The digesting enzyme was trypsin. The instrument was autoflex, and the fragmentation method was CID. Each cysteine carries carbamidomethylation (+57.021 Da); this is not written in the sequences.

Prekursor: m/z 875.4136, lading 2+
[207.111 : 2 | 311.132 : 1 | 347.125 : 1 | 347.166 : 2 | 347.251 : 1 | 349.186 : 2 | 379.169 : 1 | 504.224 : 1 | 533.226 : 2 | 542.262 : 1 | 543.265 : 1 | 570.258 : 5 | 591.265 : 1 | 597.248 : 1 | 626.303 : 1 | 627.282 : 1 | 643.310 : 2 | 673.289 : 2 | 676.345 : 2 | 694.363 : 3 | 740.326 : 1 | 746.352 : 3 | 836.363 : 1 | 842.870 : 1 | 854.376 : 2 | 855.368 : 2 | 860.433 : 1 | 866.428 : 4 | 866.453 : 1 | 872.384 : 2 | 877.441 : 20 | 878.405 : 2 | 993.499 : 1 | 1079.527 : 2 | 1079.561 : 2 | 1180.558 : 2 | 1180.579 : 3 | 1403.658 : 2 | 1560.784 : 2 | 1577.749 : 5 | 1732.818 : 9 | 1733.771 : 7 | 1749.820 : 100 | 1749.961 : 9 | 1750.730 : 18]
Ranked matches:
1. TASFYTSNPSPHLN[+0.9840]GR (confidence 75%)
Matched peaks:
347.166: y3
542.262: a5
570.258: b5
694.363: y6
740.326: b7-H2O
854.376: b8-H2O
855.368: b8-NH3
860.433: y8-H2O
872.384: b8
1079.527: y10
1180.579: y11
1403.658: b13
1577.749: y14
1749.820: precursor